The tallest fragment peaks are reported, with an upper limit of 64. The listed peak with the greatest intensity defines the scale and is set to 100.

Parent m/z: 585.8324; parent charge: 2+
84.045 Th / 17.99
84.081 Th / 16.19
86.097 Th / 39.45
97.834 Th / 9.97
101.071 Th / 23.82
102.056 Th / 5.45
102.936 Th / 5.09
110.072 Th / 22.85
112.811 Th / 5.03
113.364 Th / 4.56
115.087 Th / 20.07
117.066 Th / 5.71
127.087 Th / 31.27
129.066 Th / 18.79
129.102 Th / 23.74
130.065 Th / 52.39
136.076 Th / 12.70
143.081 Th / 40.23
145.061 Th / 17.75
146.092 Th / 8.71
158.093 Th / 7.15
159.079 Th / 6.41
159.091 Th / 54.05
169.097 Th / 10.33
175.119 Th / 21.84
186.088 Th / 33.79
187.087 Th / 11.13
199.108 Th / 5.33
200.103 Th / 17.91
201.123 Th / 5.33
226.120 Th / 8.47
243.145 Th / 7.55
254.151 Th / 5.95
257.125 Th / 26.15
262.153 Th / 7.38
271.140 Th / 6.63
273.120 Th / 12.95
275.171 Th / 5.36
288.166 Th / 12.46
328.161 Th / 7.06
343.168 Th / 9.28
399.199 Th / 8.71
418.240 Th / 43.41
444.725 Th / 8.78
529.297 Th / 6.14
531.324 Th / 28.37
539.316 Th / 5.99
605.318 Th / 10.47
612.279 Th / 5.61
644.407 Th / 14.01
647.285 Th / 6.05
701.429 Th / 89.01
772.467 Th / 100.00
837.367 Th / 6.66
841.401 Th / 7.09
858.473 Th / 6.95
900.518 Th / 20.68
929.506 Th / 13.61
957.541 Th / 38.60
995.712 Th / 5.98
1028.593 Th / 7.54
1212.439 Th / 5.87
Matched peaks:
ion	m/z
imm Q-17	84.05
imm L/I	86.10
imm Q	101.07
a2	115.09
AG internal	129.07
b2	143.08
y1-17	158.09
y1	175.12
GQ internal	186.09
QA internal	200.10
a4	243.15
AGQ internal	257.13
y2	262.15
b4	271.14
AAGQ internal	328.16
b5	399.20
y4	418.24
y5	531.32
y6	644.41
y7	701.43
y8	772.47
y9	900.52
y10	957.54
y11	1028.59
Top candidate: AAAGQAGLIGVSR
P(correct): 99%
Could also be: none
Molecular formula: C49H87N17O16 | Precursor mass error: -1.2 ppm | Share of listed intensity explained: 59% | Order not shown by the fragments: G10-V11

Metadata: The origin of the sample is Pseudomonas aeruginosa BWHPSA046. Conditions of this sample: strain: PAO1; material: total cell lysate; extract: streptavidin enrichment of desthiobiotin-clicked proteins. The proteins had been digested by trypsin. Instrument = Q Exactive Plus. Charge deconvolution was applied to those fragments whose charge was readable.